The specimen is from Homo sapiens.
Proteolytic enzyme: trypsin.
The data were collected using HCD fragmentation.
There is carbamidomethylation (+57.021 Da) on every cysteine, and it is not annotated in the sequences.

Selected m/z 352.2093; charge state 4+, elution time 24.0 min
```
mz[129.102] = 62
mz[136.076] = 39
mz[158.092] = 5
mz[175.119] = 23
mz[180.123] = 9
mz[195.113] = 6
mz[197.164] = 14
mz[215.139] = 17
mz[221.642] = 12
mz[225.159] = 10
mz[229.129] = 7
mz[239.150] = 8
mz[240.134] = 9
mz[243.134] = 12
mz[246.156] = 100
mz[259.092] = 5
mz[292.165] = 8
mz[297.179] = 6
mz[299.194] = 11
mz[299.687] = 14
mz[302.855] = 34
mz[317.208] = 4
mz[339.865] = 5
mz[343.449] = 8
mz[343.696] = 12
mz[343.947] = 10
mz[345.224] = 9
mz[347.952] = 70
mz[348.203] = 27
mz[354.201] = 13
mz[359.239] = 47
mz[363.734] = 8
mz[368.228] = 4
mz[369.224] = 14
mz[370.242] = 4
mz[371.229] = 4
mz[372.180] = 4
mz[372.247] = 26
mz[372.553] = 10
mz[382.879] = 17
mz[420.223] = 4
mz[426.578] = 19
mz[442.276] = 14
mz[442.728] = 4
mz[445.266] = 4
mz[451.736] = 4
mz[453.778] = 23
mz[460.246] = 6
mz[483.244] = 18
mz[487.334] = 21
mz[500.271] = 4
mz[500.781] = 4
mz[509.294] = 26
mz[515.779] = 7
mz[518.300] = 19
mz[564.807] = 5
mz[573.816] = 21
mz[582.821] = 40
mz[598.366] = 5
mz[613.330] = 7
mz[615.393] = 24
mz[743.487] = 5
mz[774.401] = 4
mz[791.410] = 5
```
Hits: {"KLEEYKQKLAR": "firm"}
Modified residues: none
Formula: C63H108N18O18
Backbone bonds with an ion: 10 of 10
Protein: Regulation of nuclear pre-mRNA domain-containing protein 1B (RPRD1B, Q9NQG5)
Residues: 275-285
Organism: Homo sapiens
Order taken from the database: none
Interpreted peaks:
m/z 175.119: y1+
m/z 246.156: y2+
m/z 359.239: y3+
m/z 180.123: y3++
m/z 487.334: y4+
m/z 615.393: y5+
m/z 743.487: y6+
m/z 372.247: y6++
m/z 453.778: y7++
m/z 302.855: y7+++
m/z 518.300: y8++
m/z 582.821: y9++
m/z 426.578: y10+++
m/z 371.229: b3+
m/z 500.271: b4+
m/z 460.246: b7++
m/z 158.092: y1-NH3+
m/z 229.129: y2-NH3+
m/z 598.366: y5-NH3+
m/z 299.687: y5-NH3++
m/z 363.734: y6-NH3++
m/z 445.266: y7-NH3++
m/z 509.294: y8-H2O++
m/z 573.816: y9-H2O++
m/z 225.159: b2-NH3+
m/z 354.201: b3-NH3+
m/z 483.244: b4-NH3+
m/z 774.401: b6-NH3+
m/z 451.736: b7-NH3++
m/z 515.779: b8-NH3++
m/z 347.952: prec-NH3++++
m/z 215.139: internal-LE-CO
m/z 243.134: internal-LE
m/z 259.092: internal-EE
m/z 292.165: internal-YK
m/z 370.242: internal-QKL
m/z 420.223: internal-YKQ
m/z 136.076: imm(Y)
m/z 348.203: prec-NH3++++ iso1